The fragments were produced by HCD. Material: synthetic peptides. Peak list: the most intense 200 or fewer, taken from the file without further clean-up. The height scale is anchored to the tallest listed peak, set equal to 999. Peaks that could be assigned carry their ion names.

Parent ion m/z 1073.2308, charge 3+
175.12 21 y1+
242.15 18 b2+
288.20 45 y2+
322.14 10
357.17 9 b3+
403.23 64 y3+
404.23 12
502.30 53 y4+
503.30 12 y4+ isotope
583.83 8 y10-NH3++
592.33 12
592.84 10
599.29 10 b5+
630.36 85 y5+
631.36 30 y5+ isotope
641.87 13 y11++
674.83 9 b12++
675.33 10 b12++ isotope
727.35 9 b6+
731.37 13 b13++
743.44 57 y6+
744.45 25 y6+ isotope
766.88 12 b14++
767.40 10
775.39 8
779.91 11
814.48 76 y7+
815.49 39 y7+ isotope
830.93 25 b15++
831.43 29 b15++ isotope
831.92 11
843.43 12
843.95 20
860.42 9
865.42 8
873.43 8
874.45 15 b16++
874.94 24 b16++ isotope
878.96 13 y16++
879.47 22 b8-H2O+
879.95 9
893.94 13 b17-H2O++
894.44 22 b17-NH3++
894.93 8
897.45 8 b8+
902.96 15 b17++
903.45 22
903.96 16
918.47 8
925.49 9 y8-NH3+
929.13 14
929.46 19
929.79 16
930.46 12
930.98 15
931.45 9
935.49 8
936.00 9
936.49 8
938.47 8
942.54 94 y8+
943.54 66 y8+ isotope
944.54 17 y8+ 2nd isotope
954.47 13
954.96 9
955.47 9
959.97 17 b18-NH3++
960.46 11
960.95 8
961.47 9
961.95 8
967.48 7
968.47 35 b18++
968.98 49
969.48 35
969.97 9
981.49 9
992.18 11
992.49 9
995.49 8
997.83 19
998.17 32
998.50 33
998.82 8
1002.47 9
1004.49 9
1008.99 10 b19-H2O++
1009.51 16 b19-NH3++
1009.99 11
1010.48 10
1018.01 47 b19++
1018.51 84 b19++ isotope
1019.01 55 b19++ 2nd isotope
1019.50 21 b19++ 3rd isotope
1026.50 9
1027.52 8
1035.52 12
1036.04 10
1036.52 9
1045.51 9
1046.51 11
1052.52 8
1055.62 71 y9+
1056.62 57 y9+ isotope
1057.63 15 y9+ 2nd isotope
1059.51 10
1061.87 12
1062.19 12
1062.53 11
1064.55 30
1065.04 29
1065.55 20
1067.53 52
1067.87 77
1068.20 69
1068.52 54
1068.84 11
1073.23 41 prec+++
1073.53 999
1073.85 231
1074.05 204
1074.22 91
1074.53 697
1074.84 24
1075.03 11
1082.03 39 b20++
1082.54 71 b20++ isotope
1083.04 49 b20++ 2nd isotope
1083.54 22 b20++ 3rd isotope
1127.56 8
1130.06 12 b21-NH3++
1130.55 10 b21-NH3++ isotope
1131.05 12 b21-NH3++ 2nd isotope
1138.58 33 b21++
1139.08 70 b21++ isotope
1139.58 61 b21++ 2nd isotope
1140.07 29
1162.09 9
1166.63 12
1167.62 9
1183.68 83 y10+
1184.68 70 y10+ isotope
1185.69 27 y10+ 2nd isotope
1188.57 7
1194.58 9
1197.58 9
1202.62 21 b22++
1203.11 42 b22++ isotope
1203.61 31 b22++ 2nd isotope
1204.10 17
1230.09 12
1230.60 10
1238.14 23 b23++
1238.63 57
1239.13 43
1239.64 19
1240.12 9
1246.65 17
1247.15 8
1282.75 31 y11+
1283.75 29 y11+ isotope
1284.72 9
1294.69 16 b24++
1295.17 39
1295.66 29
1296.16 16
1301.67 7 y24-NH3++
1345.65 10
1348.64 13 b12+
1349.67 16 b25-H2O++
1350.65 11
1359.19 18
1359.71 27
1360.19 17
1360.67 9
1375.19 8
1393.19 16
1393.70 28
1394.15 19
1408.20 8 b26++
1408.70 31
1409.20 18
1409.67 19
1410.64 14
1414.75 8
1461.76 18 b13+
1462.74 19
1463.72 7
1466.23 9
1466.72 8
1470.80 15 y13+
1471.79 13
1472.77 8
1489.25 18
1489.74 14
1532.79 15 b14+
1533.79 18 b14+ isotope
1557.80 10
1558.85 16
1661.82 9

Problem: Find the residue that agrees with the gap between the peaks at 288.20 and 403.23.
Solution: Delta = 115.03; match: aspartate (D) (residue mass 115.03).

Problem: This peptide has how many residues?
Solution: 29 residues in total.

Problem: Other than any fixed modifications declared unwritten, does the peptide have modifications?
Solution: No.

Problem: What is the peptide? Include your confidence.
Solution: LQDLEQGLGHWALAQSGMVQLQALQVDLR (prob. 99%)

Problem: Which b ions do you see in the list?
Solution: b2, b3, b5, b6, b8, b12, b13, b14, b15, b16, b17, b18, b19, b20, b21, b22, b23, b24 and b26.

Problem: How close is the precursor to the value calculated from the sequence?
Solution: The expected m/z is 1073.2311, making the error -0.2 ppm.

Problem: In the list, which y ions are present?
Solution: y1, y2, y3, y4, y5, y6, y7, y8, y9, y10, y11, y13 and y16.

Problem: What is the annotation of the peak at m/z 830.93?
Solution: m/z: 830.93 | Ion: b15++ | Description: the first 15 residues (LQDLEQGLGHWALAQ), charge 2+